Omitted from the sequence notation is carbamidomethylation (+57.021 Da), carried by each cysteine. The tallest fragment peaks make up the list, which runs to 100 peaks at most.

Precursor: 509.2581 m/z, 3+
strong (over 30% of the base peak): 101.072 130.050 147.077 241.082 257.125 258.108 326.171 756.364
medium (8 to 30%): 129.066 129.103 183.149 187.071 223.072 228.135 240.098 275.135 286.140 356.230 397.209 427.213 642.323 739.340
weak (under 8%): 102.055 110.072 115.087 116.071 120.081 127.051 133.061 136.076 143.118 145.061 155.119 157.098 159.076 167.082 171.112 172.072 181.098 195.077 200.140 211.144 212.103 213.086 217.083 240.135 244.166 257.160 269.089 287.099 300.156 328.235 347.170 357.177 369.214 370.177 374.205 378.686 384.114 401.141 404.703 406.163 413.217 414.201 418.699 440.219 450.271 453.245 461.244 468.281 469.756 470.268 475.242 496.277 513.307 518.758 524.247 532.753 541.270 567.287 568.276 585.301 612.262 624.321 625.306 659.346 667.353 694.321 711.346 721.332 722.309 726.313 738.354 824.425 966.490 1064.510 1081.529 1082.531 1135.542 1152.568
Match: KAGVNN(+0.98)GNPLDAVQQ, high, 98%
Modified residues: deamidation on N6 | Elemental formula: C63H104N20O24 | Calculated mass: 1524.7532 Da | Share of listed intensity explained: 80% | Bonds covered: 12 of 14 | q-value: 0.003 | Protein's organism: Streptomyces avidinii | Measured neutral mass: 1524.752 Da | Residues whose order the peaks leave open: K1-A2, L10-D11
Marked peaks: 101.07 = immonium Q, 120.08 = b3-H2O^2, 129.07 = y1-H2O, 129.10 = int GV-CO, 130.05 = y1-NH3, 143.12 = int AV-CO, 147.08 = y1, 157.10 = int GV, 159.08 = int DA-CO, 171.11 = int AV, 172.07 = int GN, 183.15 = int PL-CO, 187.07 = int DA, 200.14 = b2, 211.14 = int PL, 212.10 = int NP, 228.14 = int VQ, 240.14 = b3-NH3, 257.13 = y2-H2O, 257.16 = b3, 258.11 = y2-NH3, 275.14 = y2, 286.14 = int DAV, 287.10 = int NN(+0.98)G, 300.16 = int LDA, 326.17 = int PLD, 328.24 = a4, 356.23 = b4, 357.18 = y3-NH3, 370.18 = b8-NH3^2, 374.21 = y3, 378.69 = b8^2, 397.21 = int PLDA, 401.14 = int NN(+0.98)GN, 414.20 = int DAVQ, 418.70 = b9-NH3^2, 427.21 = b9^2, 453.25 = b5-NH3, 470.27 = b5, 475.24 = b10-NH3^2, 496.28 = int PLDAV, 532.75 = b11-NH3^2, 541.27 = b11^2, 567.29 = b6-H2O, 568.28 = b6-NH3, 585.30 = b6, 642.32 = b7, 738.35 = b8-H2O, 739.34 = b8-NH3, 756.36 = b8, 1064.51 = b11-NH3, 1081.53 = b11, 1082.53 = b11+i, 1135.54 = b12-NH3, 1152.57 = b12

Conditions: The biological source of the sample is Homo sapiens. Sample details: strain: SH-SY5Y; material: cells; genotype: TurboID-TDP43 wild type; extract: streptavidin pull-down. Enzyme: trypsin. The instrument in this experiment was Q Exactive; ions were fragmented by HCD.